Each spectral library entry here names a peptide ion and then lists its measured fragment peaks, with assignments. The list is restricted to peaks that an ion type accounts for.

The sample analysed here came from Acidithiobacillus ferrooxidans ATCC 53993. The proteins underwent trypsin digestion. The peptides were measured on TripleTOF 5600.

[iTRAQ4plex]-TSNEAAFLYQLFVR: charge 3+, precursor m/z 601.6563
```
* 120.079 -> 999 (immonium F),
* 647.311 -> 706 (b5),
* 718.355 -> 657 (b6),
* 825.467 -> 643 (y6),
* 576.274 -> 624 (b4),
* 447.235 -> 393 (b3),
* 534.339 -> 363 (y4),
* 662.400 -> 336 (y5),
* 548.281 -> 300 (a4),
* 700.343 -> 232 (b6-H2O),
* 938.547 -> 229 (y7),
* 421.252 -> 228 (y3),
* 136.074 -> 199 (immonium Y),
* 175.119 -> 198 (y1),
* 865.426 -> 151 (b7),
* 158.092 -> 147 (y1-NH3),
* 246.154 -> 138 (b1),
* 1085.610 -> 126 (y8)
```
Probability correct: 0.99

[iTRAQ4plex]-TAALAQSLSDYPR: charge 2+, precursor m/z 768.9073
```
* 388.232 -> 999 (b3),
* 435.237 -> 889 (y3),
* 1036.512 -> 785 (y9),
* 1291.667 -> 642 (y12),
* 501.318 -> 498 (b4),
* 1149.586 -> 491 (y10),
* 317.197 -> 474 (b2),
* 1220.626 -> 416 (y11),
* 965.477 -> 372 (y8),
* 246.161 -> 358 (b1),
* 837.410 -> 327 (y7),
* 572.362 -> 285 (b5),
* 787.448 -> 193 (b7),
* 473.319 -> 193 (a4),
* 700.416 -> 193 (b6),
* 360.235 -> 191 (a3),
* 272.170 -> 191 (y2),
* 637.290 -> 159 (y5),
* 948.445 -> 143 (y8-NH3),
* 255.144 -> 126 (y2-NH3),
* 760.409 -> 101 (precursor-NH3 2+),
* 418.201 -> 97 (y3-NH3),
* 947.469 -> 80 (y8-H2O),
* 750.377 -> 69 (y6)
```
Probability correct: 0.99

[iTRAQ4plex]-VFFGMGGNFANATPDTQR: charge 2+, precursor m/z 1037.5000
```
* 1536.675 -> 999 (y15),
* 1348.625 -> 783 (y13),
* 616.300 -> 706 (y5),
* 595.334 -> 691 (b4),
* 404.221 -> 666 (y3),
* 1683.736 -> 627 (y16),
* 510.314 -> 346 (a3),
* 902.422 -> 335 (y8),
* 954.459 -> 335 (b8),
* 391.246 -> 332 (b2),
* 973.473 -> 320 (y9),
* 244.174 -> 312 (b1),
* 538.313 -> 296 (b3),
* 1479.663 -> 272 (y14),
* 1291.613 -> 256 (y12),
* 145.107 -> 255 (cleaved tag),
* 726.377 -> 243 (b5),
* 1101.531 -> 240 (b9),
* 1234.576 -> 231 (y11),
* 599.284 -> 216 (y5-NH3),
* 1120.547 -> 216 (y10),
* 717.356 -> 200 (y6),
* 1518.667 -> 168 (y15-H2O),
* 216.183 -> 159 (a1),
* 783.394 -> 149 (b6),
* 1357.641 -> 143 (b12),
* 840.425 -> 140 (b7),
* 788.376 -> 130 (y7),
* 1172.562 -> 130 (b10),
* 885.394 -> 104 (y8-NH3),
* 1440.680 -> 93 (b13-H2O),
* 175.119 -> 80 (y1),
* 387.199 -> 73 (y3-NH3),
* 352.164 -> 70 (internal-FFG),
* 1269.577 -> 61 (b11-NH3),
* 700.313 -> 60 (y6-NH3),
* 1028.980 -> 58 (precursor-NH3 2+)
```
Probability correct: 0.99